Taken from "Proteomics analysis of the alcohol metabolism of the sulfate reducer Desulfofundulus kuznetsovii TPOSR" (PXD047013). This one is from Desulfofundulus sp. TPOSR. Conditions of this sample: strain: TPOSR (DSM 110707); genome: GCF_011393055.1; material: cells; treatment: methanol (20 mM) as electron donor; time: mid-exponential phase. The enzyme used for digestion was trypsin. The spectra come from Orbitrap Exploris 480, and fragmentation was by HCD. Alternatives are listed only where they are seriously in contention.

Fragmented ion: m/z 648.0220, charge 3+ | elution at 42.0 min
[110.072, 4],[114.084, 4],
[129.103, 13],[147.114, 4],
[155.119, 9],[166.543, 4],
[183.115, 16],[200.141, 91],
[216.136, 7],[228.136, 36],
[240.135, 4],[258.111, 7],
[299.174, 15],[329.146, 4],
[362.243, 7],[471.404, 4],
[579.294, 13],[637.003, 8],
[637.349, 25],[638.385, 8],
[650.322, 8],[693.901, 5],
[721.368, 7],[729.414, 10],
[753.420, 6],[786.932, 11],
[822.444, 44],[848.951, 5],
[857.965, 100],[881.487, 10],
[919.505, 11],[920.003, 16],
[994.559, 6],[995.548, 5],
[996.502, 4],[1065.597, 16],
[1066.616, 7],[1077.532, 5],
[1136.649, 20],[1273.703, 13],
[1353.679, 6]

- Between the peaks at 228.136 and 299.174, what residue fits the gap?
  A residue mass of 71.037, that of alanine (A), matches the observed gap of 71.038.

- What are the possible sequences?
  1) NLAADALHAAIQDYLSKK | 0.99

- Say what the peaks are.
  857.965  y16^2
200.141  a2
822.444  y15^2
228.136  b2
637.349  y11^2
1136.649  y10
1065.597  y9
299.174  b3
129.103  y1-18
1273.703  y11
786.932  y14^2
729.414  y13^2
881.487  y7
638.385  y5
258.111  int. AAD
216.136  int. SK
362.243  y3
753.420  y6
994.559  y8
693.901  y12^2
848.951  y16-18^2
110.072  immonium H
329.146  int. AADA
147.114  y1